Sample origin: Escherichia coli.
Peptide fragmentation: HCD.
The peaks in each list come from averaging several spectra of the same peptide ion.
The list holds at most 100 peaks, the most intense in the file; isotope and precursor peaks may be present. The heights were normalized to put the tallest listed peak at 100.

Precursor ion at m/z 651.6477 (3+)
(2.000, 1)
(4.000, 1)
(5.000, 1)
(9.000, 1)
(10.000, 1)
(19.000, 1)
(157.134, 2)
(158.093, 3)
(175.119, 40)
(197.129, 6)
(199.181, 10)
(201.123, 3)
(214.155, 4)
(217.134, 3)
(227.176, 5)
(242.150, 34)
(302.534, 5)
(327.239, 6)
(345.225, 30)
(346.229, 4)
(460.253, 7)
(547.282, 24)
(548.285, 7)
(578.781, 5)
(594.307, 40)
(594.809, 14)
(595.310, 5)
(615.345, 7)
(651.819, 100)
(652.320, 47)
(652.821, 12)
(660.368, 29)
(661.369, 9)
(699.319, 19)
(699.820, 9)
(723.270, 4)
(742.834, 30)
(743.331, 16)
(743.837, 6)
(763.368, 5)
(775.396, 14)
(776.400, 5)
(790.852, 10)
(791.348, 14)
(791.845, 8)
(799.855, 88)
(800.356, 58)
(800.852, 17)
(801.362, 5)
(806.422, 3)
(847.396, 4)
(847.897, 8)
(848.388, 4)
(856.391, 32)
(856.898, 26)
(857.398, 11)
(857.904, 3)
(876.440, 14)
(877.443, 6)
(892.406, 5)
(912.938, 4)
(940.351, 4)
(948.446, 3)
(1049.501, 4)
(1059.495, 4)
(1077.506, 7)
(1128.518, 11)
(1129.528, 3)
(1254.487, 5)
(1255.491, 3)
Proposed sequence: AGLINSGGAAGGETDLSDAVR, carrying a sodium ion in place of a proton (+21.982 Da) at an undetermined site
Confidence: almost certain, 99%
Peak labels: 158.093 y1-NH3+, 175.119 y1+, 199.181 internal LI-CO, 201.123 internal LS, 214.155 a3+, 227.176 internal LI, 242.150 b3+, 345.225 y3+, 346.229 y3+ isotope, 460.253 y4+, 547.282 y5+, 548.285 y5+ isotope, 660.368 y6+, 661.369 y6+ isotope, 699.319 y15++, 699.820 y15++ isotope, 742.834 y16++, 743.331 y16++ isotope, 743.837 y16++ 2nd isotope, 775.396 y7+, 776.400 y7+ isotope, 790.852 y17-H2O++, 791.348 y17-NH3++, 791.845 y17-NH3++ isotope, 799.855 y17++, 800.356 y17++ isotope, 800.852 y17++ 2nd isotope, 801.362 y17++ 3rd isotope, 847.396 y18-H2O++, 847.897 y18-H2O++ isotope, 848.388 y18-H2O++ 2nd isotope, 856.391 y18++, 856.898 y18++ isotope, 857.398 y18++ 2nd isotope, 857.904 y18++ 3rd isotope, 876.440 y8+, 877.443 y8+ isotope, 912.938 y19++